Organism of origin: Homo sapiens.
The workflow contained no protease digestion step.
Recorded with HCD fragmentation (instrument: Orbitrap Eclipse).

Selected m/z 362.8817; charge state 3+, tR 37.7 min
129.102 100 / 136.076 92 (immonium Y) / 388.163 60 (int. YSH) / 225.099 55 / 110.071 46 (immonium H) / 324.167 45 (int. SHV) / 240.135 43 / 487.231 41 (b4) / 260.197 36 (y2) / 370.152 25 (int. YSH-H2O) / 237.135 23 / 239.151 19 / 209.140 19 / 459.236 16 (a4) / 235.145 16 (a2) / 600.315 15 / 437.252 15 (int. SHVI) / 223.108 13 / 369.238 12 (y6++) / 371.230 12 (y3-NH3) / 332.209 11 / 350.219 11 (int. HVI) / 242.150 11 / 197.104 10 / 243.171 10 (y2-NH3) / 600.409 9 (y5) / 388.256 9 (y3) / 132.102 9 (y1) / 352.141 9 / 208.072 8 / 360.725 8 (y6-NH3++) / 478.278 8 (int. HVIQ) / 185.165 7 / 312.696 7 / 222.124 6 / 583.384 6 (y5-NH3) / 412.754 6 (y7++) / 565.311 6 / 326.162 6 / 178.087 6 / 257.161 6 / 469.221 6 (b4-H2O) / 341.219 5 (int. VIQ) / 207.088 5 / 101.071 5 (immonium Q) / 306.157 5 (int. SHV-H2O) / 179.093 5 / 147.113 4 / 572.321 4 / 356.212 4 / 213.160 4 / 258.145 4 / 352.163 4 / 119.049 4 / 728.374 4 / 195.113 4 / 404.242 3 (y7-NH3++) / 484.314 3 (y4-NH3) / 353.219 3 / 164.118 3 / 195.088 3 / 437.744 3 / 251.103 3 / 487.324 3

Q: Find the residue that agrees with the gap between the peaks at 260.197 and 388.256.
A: The interval measures 128.059 and matches glutamine (Q), residue mass 128.059.

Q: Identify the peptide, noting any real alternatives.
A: VYSHVIQKL - 98%

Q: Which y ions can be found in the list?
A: y1, y2, y3, y5, y6 and y7.

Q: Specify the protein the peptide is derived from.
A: L-serine dehydratase/L-threonine deaminase (SDS, P20132), residues 277 to 285.

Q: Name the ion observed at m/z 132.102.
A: For m/z 132.102, the assignment is y1: the last residue (L), charge 1+.